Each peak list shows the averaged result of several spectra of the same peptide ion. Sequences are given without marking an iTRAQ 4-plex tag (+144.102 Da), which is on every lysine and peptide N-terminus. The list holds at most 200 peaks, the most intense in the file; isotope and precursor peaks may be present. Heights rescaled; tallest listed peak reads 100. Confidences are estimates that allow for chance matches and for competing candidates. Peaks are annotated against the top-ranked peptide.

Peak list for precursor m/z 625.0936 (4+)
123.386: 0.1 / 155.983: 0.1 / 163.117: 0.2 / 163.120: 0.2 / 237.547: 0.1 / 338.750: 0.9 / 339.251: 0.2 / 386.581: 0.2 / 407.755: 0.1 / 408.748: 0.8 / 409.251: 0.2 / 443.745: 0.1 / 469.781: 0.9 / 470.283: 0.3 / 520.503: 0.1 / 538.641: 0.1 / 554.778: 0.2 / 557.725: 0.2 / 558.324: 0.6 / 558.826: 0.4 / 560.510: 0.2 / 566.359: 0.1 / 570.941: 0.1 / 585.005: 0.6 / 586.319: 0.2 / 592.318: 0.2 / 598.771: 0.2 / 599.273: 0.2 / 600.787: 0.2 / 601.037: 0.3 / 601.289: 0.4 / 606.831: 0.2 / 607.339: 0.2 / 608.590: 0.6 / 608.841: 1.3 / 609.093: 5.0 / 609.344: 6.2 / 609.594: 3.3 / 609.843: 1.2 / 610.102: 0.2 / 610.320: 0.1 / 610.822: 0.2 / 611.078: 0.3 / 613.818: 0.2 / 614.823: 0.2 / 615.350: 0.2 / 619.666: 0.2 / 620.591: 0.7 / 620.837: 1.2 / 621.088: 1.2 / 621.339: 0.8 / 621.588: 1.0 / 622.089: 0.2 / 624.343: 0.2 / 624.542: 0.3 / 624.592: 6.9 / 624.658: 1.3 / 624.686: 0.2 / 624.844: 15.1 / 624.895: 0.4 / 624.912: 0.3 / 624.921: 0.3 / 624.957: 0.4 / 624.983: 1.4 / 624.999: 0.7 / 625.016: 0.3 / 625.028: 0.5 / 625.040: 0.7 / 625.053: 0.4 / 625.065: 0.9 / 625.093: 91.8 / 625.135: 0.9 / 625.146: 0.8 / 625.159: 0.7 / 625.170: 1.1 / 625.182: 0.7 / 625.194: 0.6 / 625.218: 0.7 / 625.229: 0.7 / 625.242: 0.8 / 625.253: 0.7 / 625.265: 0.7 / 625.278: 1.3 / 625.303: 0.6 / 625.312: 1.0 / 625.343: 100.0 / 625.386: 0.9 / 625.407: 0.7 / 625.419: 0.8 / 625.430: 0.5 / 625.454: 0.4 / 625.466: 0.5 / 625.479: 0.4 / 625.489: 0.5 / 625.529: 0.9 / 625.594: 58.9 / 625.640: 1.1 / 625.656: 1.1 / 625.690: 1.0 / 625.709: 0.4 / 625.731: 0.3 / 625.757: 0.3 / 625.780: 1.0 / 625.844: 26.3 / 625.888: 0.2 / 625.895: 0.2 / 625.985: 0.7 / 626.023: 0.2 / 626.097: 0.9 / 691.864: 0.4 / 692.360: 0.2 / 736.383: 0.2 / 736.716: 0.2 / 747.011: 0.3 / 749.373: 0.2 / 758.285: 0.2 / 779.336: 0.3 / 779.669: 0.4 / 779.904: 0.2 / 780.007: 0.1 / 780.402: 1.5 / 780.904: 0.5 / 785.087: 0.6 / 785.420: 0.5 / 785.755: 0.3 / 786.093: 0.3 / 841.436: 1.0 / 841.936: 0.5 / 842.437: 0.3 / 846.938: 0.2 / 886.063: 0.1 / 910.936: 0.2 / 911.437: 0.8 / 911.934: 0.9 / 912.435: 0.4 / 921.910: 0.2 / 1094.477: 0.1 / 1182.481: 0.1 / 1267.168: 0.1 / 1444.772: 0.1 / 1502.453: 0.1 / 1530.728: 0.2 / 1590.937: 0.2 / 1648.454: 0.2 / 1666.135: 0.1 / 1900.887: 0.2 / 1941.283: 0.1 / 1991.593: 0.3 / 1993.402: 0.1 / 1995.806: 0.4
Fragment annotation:
- 338.750: y3++
- 339.251: y3++ M+1
- 408.748: b4++
- 409.251: b4++ M+1
- 469.781: y5++
- 470.283: y5++ M+1
- 558.324: b7++
- 558.826: b7++ M+1
- 606.831: b8-NH3++
- 607.339: b8-NH3++ M+1
- 609.093: parent-CH4SO++++
- 609.344: parent-CH4SO++++ M+1
- 609.594: parent-CH4SO++++ M+2
- 609.843: parent-CH4SO++++ M+3
- 615.350: b8++
- 620.591: parent-H2O++++
- 620.837: parent-NH3++++
- 621.088: parent-NH3++++ M+1
- 621.339: parent-NH3++++ M+2
- 621.588: parent-NH3++++ M+3
- 625.093: parent++++
- 691.864: y9++
- 692.360: y9++ M+1
- 736.383: b15+++
- 736.716: b15+++ M+1
- 749.373: y10++
- 780.402: b11++
- 780.904: b11++ M+1
- 841.436: y12++
- 841.936: y12++ M+1
- 842.437: y12++ M+2
- 911.437: b13++
- 911.934: b13++ M+1
- 912.435: b13++ M+2
- 1444.772: b10
Proposed sequence: RKQDALDNTNDM[Oxidation]DLKK
Assignment confidence: 0.99
PTMs: oxidation on M12
Intensity explained: 33%
Backbone bonds with an ion: 8 of 15
Protein's organism: Plasmodium falciparum
Residues whose order the peaks leave open: R1-D4, A5-L6, T9-N10, M12-D13, L14-K15

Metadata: The sample was taken from Plasmodium falciparum. Fragmentation | HCD.